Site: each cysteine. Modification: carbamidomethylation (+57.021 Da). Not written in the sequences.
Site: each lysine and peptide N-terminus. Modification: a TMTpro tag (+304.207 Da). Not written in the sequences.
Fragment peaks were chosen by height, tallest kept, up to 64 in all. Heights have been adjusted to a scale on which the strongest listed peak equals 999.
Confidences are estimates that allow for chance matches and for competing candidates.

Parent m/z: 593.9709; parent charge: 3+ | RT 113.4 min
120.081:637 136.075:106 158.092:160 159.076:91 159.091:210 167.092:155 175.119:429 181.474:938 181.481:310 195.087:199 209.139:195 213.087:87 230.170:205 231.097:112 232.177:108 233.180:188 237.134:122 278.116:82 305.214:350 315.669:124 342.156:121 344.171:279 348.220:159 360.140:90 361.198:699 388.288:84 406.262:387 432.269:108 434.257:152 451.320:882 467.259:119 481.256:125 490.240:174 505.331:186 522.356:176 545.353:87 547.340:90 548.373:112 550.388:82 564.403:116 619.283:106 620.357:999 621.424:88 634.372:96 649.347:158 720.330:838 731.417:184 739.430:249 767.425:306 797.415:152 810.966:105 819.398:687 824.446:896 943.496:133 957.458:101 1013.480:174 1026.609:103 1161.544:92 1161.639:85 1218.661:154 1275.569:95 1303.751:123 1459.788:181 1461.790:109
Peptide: TVDFGHVTEEWR
Match probability: 99%
PTMs: only the fixed ones
Calculated mass: 1778.8912 Da
Mass error: -0.2 ppm
Peptide ends: one end was not made by the enzyme
Annotated peaks: y1 at 175.119; y2 at 361.198; y3 at 490.240; y4 at 619.283; y5 at 720.330; y6 at 819.398; y8 at 1013.480; y10 at 1275.569; b1 at 406.262; b2 at 505.331; b3 at 620.357; b4 at 767.425; b5 at 824.446; b6^2 at 481.256; y1-NH3 at 158.092; y2-NH3 at 344.171; b6-H2O at 943.496; a4 at 739.430; int. GH-CO at 167.092; int. GH at 195.087; int. HV-CO at 209.139; int. TE-H2O at 213.087; int. TE at 231.097; int. HV at 237.134; int. FGH at 342.156; int. TEE at 360.140; F immonium at 120.081; W immonium at 159.091; whole tag at 305.214

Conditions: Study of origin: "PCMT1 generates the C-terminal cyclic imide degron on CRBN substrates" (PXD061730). Species listed for the study: Homo sapiens and Mus musculus. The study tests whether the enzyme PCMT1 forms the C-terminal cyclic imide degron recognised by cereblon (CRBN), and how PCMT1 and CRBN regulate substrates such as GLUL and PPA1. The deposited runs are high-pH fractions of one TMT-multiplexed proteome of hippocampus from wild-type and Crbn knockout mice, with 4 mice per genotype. Conditions of this sample: run type: fraction series; material: hippocampus; tmt channels: wild type and Crbn knockout mice (4 each); fraction: 4. Digestion protease: trypsin. Instrument and fragmentation method: Orbitrap Eclipse, HCD.